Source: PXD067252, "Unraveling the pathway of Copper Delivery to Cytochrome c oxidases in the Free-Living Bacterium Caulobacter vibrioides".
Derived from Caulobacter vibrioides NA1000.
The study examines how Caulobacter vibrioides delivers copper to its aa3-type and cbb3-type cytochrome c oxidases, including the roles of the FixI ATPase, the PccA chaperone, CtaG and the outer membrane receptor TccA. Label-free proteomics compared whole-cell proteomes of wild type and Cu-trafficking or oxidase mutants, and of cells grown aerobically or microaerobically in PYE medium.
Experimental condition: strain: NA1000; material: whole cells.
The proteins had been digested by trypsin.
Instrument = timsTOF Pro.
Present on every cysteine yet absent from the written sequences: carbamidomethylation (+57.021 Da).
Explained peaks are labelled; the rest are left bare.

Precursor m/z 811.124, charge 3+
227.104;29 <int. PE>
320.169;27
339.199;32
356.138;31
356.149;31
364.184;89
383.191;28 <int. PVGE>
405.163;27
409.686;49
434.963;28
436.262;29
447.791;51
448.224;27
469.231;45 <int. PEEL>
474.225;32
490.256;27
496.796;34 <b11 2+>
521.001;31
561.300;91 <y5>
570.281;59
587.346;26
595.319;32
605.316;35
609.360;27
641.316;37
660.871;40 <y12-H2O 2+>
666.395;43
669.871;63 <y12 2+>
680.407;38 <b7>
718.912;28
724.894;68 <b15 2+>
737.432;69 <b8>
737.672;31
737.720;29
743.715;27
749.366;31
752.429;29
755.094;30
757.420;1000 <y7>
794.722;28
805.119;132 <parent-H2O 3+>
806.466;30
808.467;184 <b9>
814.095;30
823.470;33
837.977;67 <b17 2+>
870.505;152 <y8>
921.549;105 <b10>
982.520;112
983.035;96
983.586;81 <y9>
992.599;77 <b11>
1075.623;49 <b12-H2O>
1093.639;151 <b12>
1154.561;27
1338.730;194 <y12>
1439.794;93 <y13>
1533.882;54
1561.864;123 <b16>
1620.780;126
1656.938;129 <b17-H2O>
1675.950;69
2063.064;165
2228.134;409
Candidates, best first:
  AAKPLQAGAIATPEELLPVGELSR (strong, 90%)
PTMs: none | Formula: C108H183N29O34 | Intensity explained: 59% | Backbone bonds with an ion: 10 of 23 | Precursor neutral mass: 2430.350 Da | Residues the ladder does not order: A1-A7, P13-E15, P18-V19, G20-R24